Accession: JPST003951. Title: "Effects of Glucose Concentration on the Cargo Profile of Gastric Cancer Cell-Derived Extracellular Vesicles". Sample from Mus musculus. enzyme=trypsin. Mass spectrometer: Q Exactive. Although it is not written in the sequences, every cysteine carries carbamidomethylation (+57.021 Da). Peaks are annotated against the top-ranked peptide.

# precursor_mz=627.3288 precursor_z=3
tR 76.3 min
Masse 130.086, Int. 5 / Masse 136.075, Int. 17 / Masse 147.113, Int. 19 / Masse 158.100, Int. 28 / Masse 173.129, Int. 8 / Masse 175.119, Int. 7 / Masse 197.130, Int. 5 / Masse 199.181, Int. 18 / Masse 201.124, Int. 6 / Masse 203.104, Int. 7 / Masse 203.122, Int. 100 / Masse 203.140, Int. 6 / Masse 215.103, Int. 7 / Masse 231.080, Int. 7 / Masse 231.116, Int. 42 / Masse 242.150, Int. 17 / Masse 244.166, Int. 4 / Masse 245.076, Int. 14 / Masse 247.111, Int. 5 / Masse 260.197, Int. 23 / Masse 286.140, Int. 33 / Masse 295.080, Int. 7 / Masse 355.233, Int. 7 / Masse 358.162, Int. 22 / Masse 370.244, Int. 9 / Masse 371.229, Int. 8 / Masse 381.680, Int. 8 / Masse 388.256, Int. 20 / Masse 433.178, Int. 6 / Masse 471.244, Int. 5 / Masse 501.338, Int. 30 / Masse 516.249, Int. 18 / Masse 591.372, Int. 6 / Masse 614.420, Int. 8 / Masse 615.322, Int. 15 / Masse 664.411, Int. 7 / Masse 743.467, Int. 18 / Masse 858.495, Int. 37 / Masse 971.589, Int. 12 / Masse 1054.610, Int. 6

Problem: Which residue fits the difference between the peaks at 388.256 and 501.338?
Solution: The difference is 113.082, which corresponds to leucine or isoleucine (L/I), residue mass 113.084.

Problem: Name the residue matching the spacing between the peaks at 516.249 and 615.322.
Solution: Gap: 99.073 | Match: valine (V) | Residue mass: 99.068

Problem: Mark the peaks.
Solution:
- 130.086: y(1)-NH3
- 147.113: y(1)
- 203.122: a(2)
- 215.103: VD internal
- 231.116: b(2)
- 242.150: LQ internal
- 245.076: DE internal
- 247.111: VM(+15.99) internal
- 260.197: y(2)
- 286.140: VDA internal
- 295.080: M(+15.99)M(+15.99) internal
- 355.233: LLQ internal
- 358.162: LDE internal
- 370.244: y(3)-H2O
- 371.229: y(3)-NH3
- 388.256: y(3)
- 433.178: DAVM(+15.99) internal
- 471.244: LDEL internal
- 501.338: y(4)
- 516.249: b(5)
- 614.420: y(5)
- 615.322: b(6)
- 743.467: y(6)
- 858.495: y(7)
- 1054.610: y(9)-CH4SO

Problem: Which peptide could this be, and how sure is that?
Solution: MVVDAVM(+15.99)M(+15.99)LDELLQLK - firm

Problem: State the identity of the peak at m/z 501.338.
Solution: For m/z 501.338, the assignment is y(4): the last 4 residues (LQLK), charge 1+.

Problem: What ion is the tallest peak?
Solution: Assignment for m/z 203.122: a(2), i.e. the first 2 residues (MV), charge 1+, minus CO.

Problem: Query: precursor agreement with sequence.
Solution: That is an error of +7.5 ppm, since the calculated m/z is 627.3241.